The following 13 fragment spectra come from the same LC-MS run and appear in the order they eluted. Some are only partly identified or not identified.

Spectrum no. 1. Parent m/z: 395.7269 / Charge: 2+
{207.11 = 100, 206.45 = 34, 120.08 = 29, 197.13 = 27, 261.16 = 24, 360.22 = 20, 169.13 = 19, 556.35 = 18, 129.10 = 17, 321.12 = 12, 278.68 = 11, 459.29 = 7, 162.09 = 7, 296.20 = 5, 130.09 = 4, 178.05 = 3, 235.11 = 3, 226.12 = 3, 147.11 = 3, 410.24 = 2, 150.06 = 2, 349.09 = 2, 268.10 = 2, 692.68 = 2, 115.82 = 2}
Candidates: {"SFPVVNK": "99%"}
Elemental formula: C37H59N9O10
Precursor error: +1.0 ppm
Explained intensity: 80%
Fragment matches: y1 147.11, y2 261.16, y3 360.22, y4 459.29, y5 556.35, y5++ 278.68, b2 235.11, y1-H2O 129.10, y1-NH3 130.09, a2 207.11, int PV-CO 169.13, int PV 197.13, int PVV 296.20, int PVVN 410.24, immonium F 120.08

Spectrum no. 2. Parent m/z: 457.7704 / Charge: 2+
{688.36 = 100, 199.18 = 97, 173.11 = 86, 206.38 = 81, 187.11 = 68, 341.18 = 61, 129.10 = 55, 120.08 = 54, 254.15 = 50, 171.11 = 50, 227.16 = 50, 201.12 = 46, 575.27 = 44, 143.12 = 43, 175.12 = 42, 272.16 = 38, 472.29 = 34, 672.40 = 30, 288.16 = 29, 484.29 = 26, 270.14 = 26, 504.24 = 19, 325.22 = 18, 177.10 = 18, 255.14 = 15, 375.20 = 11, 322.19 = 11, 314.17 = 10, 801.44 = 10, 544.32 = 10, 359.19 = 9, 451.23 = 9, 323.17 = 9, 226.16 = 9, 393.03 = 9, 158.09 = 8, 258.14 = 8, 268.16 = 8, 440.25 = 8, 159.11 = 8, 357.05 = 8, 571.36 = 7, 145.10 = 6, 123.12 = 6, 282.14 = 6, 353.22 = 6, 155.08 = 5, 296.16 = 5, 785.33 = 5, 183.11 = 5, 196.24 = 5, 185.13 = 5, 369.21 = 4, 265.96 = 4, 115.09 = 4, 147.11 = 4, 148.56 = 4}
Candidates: {"ILLAEAER": "99%"}
Elemental formula: C40H71N11O13
Precursor error: +3.2 ppm
Explained intensity: 25%
Fragment matches: y1 175.12, y3 375.20, y4 504.24, y5 575.27, y6 688.36, y7 801.44, y1-NH3 158.09, a2 199.18, int LAE-H2O 296.16, int LAE 314.17

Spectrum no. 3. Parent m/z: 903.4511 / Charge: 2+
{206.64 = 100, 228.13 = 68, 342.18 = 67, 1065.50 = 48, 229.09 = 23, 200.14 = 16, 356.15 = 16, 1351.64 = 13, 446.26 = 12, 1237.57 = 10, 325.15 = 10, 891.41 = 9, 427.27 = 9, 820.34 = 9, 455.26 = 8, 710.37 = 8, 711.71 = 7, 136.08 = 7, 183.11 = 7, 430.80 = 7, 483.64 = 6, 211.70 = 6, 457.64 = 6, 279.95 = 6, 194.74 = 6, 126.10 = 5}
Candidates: {"INNLNATPEETYEAVK": "90%"}
Elemental formula: C78H124N20O29
Precursor error: +1.8 ppm
Explained intensity: 64%
Fragment matches: y4 446.26, y6 710.37, y9 1065.50, y11 1237.57, y12 1351.64, b2 228.13, b3 342.18, b4 455.26, b3-NH3 325.15, a2 200.14, a4 427.27, int NN 229.09, int PEE 356.15, immonium Y 136.08

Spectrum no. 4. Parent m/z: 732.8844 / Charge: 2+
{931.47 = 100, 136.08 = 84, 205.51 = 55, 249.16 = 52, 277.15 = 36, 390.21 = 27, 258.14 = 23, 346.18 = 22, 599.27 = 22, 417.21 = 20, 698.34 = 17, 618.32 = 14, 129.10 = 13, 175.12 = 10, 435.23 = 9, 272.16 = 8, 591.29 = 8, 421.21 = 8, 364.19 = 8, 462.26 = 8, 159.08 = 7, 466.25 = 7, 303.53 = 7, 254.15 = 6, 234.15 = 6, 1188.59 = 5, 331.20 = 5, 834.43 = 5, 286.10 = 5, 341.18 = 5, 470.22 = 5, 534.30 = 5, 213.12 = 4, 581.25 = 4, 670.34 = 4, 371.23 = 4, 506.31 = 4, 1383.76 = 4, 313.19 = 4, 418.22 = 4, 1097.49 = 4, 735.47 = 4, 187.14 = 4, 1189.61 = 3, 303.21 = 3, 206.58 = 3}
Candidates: {"YLSAVPGSVEEVSK": "99%"}
Elemental formula: C65H105N15O23
Precursor error: +2.4 ppm
Explained intensity: 70%
Fragment matches: y2 234.15, y4 462.26, y5 591.29, y8 834.43, y9 931.47, y9++ 466.25, b2 277.15, b3 364.19, b4 435.23, b5 534.30, y1-H2O 129.10, b3-H2O 346.18, b4-H2O 417.21, a2 249.16, int SA 159.08, int VPG 254.15, int SAV 258.14, int LSA 272.16, int VPGS 341.18, int LSAV 371.23, int PGSVE 470.22, int PGSVEE 599.27, immonium Y 136.08

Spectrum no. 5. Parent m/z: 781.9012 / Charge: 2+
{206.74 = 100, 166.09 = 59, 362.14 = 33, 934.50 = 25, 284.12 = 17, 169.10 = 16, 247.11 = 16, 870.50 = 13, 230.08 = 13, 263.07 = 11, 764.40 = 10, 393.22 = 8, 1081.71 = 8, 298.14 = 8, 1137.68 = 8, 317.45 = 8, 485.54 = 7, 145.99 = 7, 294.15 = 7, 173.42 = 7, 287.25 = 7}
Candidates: {"VM(+15.99)DPAVGLGNSIVM(+15.99)K": "90%"}
Elemental formula: C66H115N17O22S2
Precursor error: +2.2 ppm
Explained intensity: 35%
Fragment matches: y2 294.15, y3 393.22, y7 764.40, y9 934.50, b2 247.11, b3 362.14, y9-CH4SO 870.50, b3-CH4SO 298.14, int DPA 284.12

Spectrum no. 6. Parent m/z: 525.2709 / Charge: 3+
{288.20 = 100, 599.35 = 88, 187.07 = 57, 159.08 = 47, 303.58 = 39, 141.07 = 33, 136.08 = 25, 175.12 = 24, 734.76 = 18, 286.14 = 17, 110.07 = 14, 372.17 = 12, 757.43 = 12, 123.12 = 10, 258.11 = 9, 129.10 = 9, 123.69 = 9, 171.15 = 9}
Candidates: {"ADADVVVM(+15.99)GTPVDLR": "90%"}
Elemental formula: C66H112N18O24S
Precursor error: +5.8 ppm
Explained intensity: 64%
Fragment matches: y1 175.12, y2 288.20, y5 599.35, b2 187.07, b3 258.11, a2 159.08, int ADV 286.14

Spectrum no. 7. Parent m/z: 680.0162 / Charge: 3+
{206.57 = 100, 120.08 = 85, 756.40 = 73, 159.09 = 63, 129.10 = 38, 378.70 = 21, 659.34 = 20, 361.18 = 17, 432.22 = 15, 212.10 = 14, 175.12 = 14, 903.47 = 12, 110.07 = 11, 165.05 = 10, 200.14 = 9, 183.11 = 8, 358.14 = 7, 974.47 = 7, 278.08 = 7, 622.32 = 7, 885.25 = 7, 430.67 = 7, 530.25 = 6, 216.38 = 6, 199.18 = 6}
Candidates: {"AKELGFSATTEFPNIAGER": "90%"}
Elemental formula: C90H140N24O30
Precursor error: +4.9 ppm
Explained intensity: 51%
Fragment matches: y1 175.12, y3 361.18, y4 432.22, y6 659.34, y7 756.40, y7++ 378.70, y8 903.47, b2 200.14, b2-NH3 183.11, int PN 212.10, immonium F 120.08

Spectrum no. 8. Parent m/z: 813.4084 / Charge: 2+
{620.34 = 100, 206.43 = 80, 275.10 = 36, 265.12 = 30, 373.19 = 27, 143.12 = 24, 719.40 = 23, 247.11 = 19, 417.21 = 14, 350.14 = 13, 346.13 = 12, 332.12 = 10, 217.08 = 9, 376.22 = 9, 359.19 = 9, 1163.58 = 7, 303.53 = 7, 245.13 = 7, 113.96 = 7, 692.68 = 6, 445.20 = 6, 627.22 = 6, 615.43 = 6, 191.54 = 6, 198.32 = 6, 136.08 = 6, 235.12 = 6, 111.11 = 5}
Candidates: {"EYGIDTEVVPFQTK": "90%"}
Elemental formula: C74H112N16O25
Precursor error: +2.3 ppm
Explained intensity: 59%
Fragment matches: y3 376.22, y5 620.34, y6 719.40, y10 1163.58, b3 350.14, y3-NH3 359.19, b2-H2O 275.10, b3-H2O 332.12, b4-H2O 445.20, a2 265.12, int DT 217.08, int PF 245.13, int PFQ 373.19, immonium Y 136.08

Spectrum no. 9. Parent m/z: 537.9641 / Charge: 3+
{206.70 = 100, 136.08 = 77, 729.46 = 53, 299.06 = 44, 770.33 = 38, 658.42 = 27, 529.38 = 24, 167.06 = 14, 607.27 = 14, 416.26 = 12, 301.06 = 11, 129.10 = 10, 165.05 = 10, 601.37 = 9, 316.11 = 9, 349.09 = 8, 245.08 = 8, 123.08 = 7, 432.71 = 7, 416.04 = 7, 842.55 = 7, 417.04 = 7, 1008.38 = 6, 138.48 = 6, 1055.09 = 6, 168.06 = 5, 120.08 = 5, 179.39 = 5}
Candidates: {"KDEAYYIAEILRK": "90%"}
Elemental formula: C74H118N18O22
Precursor error: +2.3 ppm
Explained intensity: 50%
Fragment matches: y4 529.38, y5 658.42, y6 729.46, y7 842.55, b5 607.27, b6 770.33, y1-H2O 129.10, int DE 245.08, int DEA 316.11, immonium Y 136.08

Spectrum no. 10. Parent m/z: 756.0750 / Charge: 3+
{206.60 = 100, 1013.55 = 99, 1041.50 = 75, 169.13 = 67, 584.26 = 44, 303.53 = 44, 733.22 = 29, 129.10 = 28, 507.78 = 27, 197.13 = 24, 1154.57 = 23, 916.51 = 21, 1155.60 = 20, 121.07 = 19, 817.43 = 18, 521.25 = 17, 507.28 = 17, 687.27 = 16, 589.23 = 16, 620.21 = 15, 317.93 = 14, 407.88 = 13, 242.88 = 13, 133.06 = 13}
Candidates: {"IKEEPSEVELVPVEEEVLAK": "60%"}
Fragment matches: y7 817.43, y8 916.51, y9 1013.55, y9++ 507.28, b9 1041.50, b9++ 521.25, y1-H2O 129.10, int PVEEE 584.26

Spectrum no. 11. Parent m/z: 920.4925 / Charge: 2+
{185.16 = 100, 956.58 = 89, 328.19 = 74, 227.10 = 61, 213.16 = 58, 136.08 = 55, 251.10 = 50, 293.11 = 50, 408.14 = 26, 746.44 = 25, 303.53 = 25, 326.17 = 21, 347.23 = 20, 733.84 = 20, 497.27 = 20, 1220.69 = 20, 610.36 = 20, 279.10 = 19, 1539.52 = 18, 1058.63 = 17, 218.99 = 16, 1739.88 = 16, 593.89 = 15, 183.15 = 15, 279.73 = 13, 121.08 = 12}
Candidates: {"VIDYEYTPLTANITVK": "90%"}
Elemental formula: C85H134N18O27
Precursor error: +2.1 ppm
Explained intensity: 67%
Fragment matches: y3 347.23, y7 746.44, y9 956.58, y11 1220.69, b2 213.16, b3 328.19, a2 185.16, int DY-CO 251.10, int DY 279.10, int YE 293.11, int DYE 408.14, immonium Y 136.08

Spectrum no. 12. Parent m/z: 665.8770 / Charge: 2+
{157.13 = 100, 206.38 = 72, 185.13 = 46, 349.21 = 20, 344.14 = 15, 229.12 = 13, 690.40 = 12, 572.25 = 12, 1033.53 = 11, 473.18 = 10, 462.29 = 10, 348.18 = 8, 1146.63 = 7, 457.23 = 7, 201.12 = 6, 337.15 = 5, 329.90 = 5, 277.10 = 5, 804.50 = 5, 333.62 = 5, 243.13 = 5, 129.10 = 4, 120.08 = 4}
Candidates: {"AILDDIEVITTK": "90%"}
Elemental formula: C59H103N13O21
Precursor error: +0.2 ppm
Explained intensity: 66%
Fragment matches: y3 349.21, y4 462.29, y6 690.40, y9 1033.53, y10 1146.63, b2 185.13, y1-H2O 129.10, a2 157.13, int LD-CO 201.12, int LD 229.12, int IE 243.13, int LDD 344.14, int ILDD 457.23

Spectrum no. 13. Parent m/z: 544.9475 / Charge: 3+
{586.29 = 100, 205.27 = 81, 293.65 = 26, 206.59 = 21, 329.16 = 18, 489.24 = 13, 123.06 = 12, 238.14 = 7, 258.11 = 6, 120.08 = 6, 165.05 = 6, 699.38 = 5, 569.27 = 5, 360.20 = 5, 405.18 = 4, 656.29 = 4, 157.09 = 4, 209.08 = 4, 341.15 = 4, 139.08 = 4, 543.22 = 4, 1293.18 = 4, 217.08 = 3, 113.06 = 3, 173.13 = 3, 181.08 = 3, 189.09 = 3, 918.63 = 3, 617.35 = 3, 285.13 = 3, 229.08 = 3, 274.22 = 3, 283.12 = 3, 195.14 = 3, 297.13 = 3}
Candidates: {"SEQEFLSLLPENAR": "90%"}
Elemental formula: C71H113N19O25
Precursor error: +3.2 ppm
Explained intensity: 47%
Fragment matches: y3 360.20, y4 489.24, y5 586.29, y5++ 293.65, y6 699.38, b2 217.08, y5-NH3 569.27, a2 189.09, int EQ 258.11, int QEF 405.18, immonium F 120.08

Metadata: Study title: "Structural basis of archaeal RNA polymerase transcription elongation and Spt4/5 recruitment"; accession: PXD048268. Organism: Pyrococcus furiosus. Conditions of this sample: strain: HisOnly; material: His-tag affinity eluate from cell lysate; genotype: plasmid expressing 6xHis-tag only; treatment: pulldown bait: His-tag only (control); time: 12 hours growth; medium: half-strength SME with yeast extract, peptone, pyruvate; setting: 95 °C, anaerobic. Cleaved with trypsin. Acquired on Q Exactive HF.